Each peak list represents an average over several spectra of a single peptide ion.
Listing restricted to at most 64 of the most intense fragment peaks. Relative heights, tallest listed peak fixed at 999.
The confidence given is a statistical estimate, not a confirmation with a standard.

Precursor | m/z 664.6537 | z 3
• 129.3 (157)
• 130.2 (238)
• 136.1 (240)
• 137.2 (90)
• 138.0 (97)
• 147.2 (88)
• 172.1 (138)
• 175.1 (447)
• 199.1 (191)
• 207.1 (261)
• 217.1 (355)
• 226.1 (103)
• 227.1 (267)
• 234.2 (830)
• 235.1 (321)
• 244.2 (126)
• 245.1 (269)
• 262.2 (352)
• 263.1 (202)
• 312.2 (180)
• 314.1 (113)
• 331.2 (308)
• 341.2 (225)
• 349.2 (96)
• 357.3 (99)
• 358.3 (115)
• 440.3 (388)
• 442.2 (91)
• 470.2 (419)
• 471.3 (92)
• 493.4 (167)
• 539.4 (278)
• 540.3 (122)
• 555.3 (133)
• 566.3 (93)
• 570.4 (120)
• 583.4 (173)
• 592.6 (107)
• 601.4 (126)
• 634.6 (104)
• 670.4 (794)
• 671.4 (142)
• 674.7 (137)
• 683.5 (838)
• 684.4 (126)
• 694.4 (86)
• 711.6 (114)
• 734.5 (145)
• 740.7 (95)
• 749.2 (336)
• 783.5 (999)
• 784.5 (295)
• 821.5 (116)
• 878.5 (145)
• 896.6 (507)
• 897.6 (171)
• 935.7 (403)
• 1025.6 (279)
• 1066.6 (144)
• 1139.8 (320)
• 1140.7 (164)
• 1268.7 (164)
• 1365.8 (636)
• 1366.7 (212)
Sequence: NFSFMPENEIIMVQHR [firm]
Intensity explained: 61% | Backbone bonds with an ion: 14 of 15 | Order not shown by the fragments: N1-F2
Peak identities:
• 129.3 (157) ?
• 130.2 (238) ?
• 136.1 (240) ?
• 137.2 (90) ?
• 138.0 (97) ?
• 147.2 (88) ?
• 172.1 (138) ?
• 175.1 (447) y1
• 199.1 (191) ?
• 207.1 (261) ?
• 217.1 (355) ?
• 226.1 (103) ?
• 227.1 (267) ?
• 234.2 (830) a2
• 235.1 (321) ?
• 244.2 (126) b2-H2O
• 245.1 (269) b2-NH3
• 262.2 (352) b2
• 263.1 (202) ?
• 312.2 (180) y2
• 314.1 (113) ?
• 331.2 (308) b3-H2O
• 341.2 (225) ?
• 349.2 (96) b3
• 357.3 (99) ?
• 358.3 (115) ?
• 440.3 (388) y3
• 442.2 (91) ?
• 470.2 (419) ?
• 471.3 (92) ?
• 493.4 (167) ?
• 539.4 (278) y4
• 540.3 (122) y4 M+1
• 555.3 (133) ?
• 566.3 (93) ?
• 570.4 (120) y9(2+)
• 583.4 (173) ?
• 592.6 (107) ?
• 601.4 (126) ?
• 634.6 (104) ?
• 670.4 (794) y5
• 671.4 (142) y5 M+1
• 674.7 (137) ?
• 683.5 (838) y11(2+)
• 684.4 (126) ?
• 694.4 (86) ?
• 711.6 (114) ?
• 734.5 (145) ?
• 740.7 (95) ?
• 749.2 (336) y12(2+)
• 783.5 (999) y6
• 784.5 (295) y6 M+1
• 821.5 (116) ?
• 878.5 (145) y7-H2O
• 896.6 (507) y7
• 897.6 (171) y7 M+1
• 935.7 (403) ?
• 1025.6 (279) y8
• 1066.6 (144) ?
• 1139.8 (320) y9
• 1140.7 (164) y9 M+1
• 1268.7 (164) y10
• 1365.8 (636) y11
• 1366.7 (212) y11 M+1

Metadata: Source species: Zea mays. Acquired with HCD fragmentation. Fragments were measured at unit resolution, so match them within 0.5 m/z.